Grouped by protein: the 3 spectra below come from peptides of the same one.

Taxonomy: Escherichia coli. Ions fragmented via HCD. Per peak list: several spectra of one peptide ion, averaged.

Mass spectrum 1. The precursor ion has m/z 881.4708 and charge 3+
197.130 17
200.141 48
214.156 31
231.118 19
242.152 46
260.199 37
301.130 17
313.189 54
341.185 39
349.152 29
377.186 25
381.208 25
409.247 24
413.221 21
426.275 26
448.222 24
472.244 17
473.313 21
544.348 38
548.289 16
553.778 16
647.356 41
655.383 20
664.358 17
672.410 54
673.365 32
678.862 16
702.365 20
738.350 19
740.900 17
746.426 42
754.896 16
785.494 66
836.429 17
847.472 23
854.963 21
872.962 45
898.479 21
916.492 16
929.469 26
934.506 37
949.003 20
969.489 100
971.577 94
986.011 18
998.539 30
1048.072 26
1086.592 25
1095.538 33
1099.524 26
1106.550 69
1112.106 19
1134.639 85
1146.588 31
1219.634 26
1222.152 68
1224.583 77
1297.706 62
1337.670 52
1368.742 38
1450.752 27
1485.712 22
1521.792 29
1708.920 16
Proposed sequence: AKGYQVVTSPDKAYYWIQANVLK (prob. 0.99)
Identified fragments:
mz,ion
200.14,b2
214.16,IQ-28 internal
242.15,IQ internal
260.20,y2
313.19,IQA internal
341.19,PDK internal
349.15,GYQ internal
413.22,QANV internal
448.22,GYQV internal
473.31,y4
544.35,y5
548.29,b5
647.36,b6
655.38,y6-17
664.36,b13-18^2
672.41,y6
673.37,b13^2
738.35,PDKAYY internal
746.43,b7
754.90,b14^2
785.49,y7
836.43,b15^2
847.47,b8
854.96,y14^2
898.48,y15^2
916.49,b9-18
929.47,b16^2
934.51,b9
949.00,y16^2
971.58,y8
986.01,b17^2
998.54,y17^2
1048.07,y18^2
1112.11,y19^2
1134.64,y9
1146.59,b11
1222.15,y21^2
1297.71,y10
1368.74,y11
1708.92,y14

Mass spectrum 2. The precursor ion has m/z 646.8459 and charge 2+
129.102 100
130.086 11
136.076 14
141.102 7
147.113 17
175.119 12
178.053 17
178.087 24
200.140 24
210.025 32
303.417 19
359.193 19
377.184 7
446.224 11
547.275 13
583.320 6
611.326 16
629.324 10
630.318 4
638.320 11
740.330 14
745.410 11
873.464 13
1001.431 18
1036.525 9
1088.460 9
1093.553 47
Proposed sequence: AKGYQVVTSPDK (prob. 0.99)
Identified fragments:
mz,ion
129.10,y1-18
130.09,y1-17
136.08,Imm-Y
147.11,y1
200.14,b2
359.19,y3
446.22,y4
547.28,y5
611.33,y11^2
745.41,y7
873.46,y8
1036.53,y9
1093.55,y10

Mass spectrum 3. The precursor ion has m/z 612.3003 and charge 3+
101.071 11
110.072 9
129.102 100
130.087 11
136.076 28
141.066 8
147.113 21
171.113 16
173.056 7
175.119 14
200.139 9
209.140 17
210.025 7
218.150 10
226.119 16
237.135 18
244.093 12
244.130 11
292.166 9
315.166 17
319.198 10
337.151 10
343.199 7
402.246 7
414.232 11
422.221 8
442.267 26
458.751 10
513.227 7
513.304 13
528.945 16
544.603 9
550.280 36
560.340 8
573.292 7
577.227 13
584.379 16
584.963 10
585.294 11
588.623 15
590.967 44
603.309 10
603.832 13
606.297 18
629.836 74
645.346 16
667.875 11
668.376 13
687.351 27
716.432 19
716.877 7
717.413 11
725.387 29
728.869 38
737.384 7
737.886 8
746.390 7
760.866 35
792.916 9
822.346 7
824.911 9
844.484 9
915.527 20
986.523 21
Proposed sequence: ADKM(+15.99)DLRESQGWLNR (prob. 0.99)
Identified fragments:
mz,ion
101.07,Imm-Q
175.12,y1
315.17,b3
337.15,b6-17^2
402.25,y3
513.23,b5-64
550.28,y13^3
573.29,y9^2
577.23,b5
588.62,y14^3
590.97,parent-64^3
606.30,parent-18^3
629.84,y10^2
645.35,y5
687.35,y11^2
728.87,y12-64^2
760.87,y12^2
792.92,y13-64^2
824.91,y13^2

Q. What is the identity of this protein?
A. TraT complement resistance protein (traT, P13979).

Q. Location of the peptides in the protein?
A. AKGYQVVTSPDK (79-90), AKGYQVVTSPDKAYYWIQANVLK (79-101), ADKMDLRESQGWLNR (102-116).

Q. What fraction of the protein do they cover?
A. 16% of the sequence (38 out of 244 residues).